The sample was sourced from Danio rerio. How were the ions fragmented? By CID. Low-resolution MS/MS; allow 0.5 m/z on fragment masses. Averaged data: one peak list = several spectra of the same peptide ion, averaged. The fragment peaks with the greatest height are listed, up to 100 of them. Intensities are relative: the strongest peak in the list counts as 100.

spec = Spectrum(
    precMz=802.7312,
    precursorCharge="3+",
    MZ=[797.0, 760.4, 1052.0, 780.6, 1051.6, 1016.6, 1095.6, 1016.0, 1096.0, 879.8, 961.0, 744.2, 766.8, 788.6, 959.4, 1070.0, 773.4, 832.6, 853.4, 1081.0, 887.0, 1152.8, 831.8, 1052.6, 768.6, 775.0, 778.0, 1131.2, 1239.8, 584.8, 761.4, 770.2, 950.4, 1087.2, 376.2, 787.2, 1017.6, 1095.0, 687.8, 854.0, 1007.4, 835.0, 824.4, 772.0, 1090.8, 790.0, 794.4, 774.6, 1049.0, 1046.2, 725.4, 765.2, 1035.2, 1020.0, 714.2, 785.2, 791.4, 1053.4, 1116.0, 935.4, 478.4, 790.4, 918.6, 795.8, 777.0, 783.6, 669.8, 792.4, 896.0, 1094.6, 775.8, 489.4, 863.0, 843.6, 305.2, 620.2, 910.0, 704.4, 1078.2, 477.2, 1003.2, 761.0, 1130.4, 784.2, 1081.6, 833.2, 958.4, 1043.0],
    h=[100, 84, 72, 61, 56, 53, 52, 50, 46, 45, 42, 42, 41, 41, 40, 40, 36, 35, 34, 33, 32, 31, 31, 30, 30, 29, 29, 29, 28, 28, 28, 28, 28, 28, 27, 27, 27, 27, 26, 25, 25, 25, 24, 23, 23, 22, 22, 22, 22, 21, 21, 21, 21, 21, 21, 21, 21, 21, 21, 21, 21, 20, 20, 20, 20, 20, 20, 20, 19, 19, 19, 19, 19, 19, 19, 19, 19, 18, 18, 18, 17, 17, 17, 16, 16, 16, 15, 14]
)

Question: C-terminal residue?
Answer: K, that is, lysine.

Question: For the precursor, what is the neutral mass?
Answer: The neutral mass is 2405.172 Da, from (m/z − 1.00728) × 3.

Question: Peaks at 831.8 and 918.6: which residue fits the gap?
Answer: Observed difference: 86.8. Matching residue: serine (S). Residue mass: 87.0.

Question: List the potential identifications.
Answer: {"AHC[Carbamidomethyl]PIYLVNVSSM[Oxidation]SAGDVLASAK": "99%"}

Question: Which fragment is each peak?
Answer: y3 at 305.2, y5 at 489.4, y8 at 760.4, b14^2+ at 788.6, precursor-18^3+ at 797.0, y9 at 831.8, y17^2+ at 833.2, b17^2+ at 910.0, y10 at 918.6, b18^2+ at 959.4, b19^2+ at 1016.0, y20^2+ at 1020.0, b20^2+ at 1052.0, y12 at 1152.8, y13 at 1239.8